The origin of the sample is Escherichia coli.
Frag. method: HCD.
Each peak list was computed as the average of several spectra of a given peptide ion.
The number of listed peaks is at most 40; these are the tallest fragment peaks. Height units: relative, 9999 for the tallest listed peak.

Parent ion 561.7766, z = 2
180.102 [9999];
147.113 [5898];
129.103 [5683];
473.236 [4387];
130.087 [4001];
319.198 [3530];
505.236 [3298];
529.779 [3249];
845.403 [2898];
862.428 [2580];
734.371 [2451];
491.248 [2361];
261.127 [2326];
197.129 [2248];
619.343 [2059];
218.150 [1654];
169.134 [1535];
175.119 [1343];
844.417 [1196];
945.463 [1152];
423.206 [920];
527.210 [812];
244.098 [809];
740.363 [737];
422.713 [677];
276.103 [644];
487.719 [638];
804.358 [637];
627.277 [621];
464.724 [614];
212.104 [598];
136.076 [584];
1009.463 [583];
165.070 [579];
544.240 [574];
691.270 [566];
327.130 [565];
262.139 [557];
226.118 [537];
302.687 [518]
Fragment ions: 147.113: y1+, 218.150: y2+, 319.198: y3+, 491.248: y5+, 619.343: y6+, 734.371: y7+, 862.428: y8+, 1009.463: y9+, 505.236: y9++, 261.127: b2+, 804.358: b7+, 129.103: y1-H2O+, 130.087: y1-NH3+, 473.236: y5-H2O+, 844.417: y8-H2O+, 845.403: y8-NH3+, 422.713: y8-H2O++, 423.206: y8-NH3++, 945.463: y9-CH4SO+, 197.129: b2-CH4SO+, 740.363: b7-CH4SO+, 529.779: parent-CH4SO++, 244.098: internal QD, 276.103: internal M[+15.9949]Q
Sequence: IM[+15.9949]QDKGDTAK
Assignment confidence: very high, 99%
Mods: oxidation on M2 | Chemical formula: C45H79N13O18S | Calculated mass: 1121.5387 Da | Matched intensity: 73% | Protein match: Cell division coordinator CpoB (cpoB, P45955)